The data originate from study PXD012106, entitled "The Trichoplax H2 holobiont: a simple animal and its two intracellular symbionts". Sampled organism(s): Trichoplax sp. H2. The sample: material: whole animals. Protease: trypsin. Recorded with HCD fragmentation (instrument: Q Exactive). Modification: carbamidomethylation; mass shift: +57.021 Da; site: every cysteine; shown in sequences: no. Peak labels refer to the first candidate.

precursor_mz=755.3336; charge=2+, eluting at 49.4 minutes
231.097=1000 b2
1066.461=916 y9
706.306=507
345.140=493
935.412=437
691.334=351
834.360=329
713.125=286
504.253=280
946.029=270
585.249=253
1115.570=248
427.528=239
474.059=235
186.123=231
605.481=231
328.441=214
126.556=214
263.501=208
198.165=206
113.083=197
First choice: ETVNRANSDCDTK (tentative, 60%); or another sequence or form (tentative, 40%)
Precursor neutral mass: 1508.653 Da